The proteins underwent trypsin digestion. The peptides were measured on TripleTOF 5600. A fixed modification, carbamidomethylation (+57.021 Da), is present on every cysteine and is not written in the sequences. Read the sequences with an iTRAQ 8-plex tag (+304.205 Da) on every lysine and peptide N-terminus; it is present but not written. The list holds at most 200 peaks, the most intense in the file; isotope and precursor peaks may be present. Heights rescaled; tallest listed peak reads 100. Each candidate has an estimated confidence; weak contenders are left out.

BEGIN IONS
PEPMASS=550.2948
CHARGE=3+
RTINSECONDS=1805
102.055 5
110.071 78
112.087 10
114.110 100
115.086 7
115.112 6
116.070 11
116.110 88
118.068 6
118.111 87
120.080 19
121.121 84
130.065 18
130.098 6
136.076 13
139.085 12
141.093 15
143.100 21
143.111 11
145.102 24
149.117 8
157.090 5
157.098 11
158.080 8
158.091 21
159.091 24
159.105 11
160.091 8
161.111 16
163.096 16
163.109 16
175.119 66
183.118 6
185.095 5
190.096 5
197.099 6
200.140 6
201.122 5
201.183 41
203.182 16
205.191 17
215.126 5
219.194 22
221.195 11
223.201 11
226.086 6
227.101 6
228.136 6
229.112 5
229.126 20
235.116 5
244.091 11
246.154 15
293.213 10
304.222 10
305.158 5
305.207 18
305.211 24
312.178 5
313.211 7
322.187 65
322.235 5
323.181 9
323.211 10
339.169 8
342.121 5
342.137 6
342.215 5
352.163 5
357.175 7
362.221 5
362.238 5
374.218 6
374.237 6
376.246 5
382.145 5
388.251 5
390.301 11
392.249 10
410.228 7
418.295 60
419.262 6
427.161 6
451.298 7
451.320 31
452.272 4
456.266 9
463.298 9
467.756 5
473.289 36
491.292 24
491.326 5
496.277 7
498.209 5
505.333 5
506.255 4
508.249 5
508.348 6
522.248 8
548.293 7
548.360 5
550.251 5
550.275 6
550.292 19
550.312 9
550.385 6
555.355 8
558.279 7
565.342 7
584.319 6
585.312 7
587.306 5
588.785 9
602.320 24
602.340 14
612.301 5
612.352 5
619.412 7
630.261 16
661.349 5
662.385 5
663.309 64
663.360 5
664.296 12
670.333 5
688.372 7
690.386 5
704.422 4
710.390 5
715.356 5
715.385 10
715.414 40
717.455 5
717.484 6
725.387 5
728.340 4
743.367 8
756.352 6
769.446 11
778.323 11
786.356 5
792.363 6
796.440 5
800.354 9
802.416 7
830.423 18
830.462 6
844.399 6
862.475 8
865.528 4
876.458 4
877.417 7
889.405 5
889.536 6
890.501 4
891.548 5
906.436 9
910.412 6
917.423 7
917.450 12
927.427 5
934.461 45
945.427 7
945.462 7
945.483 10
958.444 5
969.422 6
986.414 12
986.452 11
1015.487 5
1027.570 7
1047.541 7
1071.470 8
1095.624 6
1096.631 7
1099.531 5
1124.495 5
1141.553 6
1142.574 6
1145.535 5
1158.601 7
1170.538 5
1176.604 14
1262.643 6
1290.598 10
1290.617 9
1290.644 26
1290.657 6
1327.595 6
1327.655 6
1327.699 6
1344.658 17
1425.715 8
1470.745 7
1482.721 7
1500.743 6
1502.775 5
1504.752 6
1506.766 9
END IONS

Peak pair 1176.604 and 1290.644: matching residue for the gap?
The distance between the peaks is 114.040, which fits the residue mass of asparagine (N), 114.043.

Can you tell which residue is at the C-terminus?
Arginine (R).

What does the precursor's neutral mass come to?
By the relation M = (m/z − 1.00728) × 3, M is 1647.863 Da.

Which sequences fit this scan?
WGRDDIENIAR
Posterior probability: 0.99
Runners-up: none

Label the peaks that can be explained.
102.055: imm. E, 112.087: imm. R-17, 114.110: reporter ion, 115.112: reporter ion, 116.110: reporter ion, 118.111: reporter ion, 121.121: reporter ion, 158.091: y1-17, 159.091: imm. W, 175.119: y1, 229.126: y2-17, 246.154: y2, 305.211: tag ion, 342.215: y3-17, 357.175: internal IEN, 410.228: b4^2, 463.298: a1, 473.289: y4, 491.292: b1, 550.292: precursor^3, 584.319: y5-18, 602.320: y5, 704.422: b3, 715.414: y6, 802.416: b4-17, 830.423: y7, 917.450: b5-17, 934.461: b5, 945.462: y8, 1047.541: b6, 1141.553: y10-17, 1158.601: y10, 1176.604: b7, 1262.643: a8, 1290.644: b8

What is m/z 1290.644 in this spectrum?
It is b8 at m/z 1290.644: the first 8 residues (WGRDDIEN), charge 1+.

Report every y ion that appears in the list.
y1, y2, y4, y5, y6, y7, y8 and y10.

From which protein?
SWI/SNF related, matrix associated, actin dependent regulator of chromatin, subfamily a, member 5 (SMARCA5, A0ABI7VTI5), residues 860 to 870.

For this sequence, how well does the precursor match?
The error is -0.6 ppm, given a calculated m/z of 550.2951.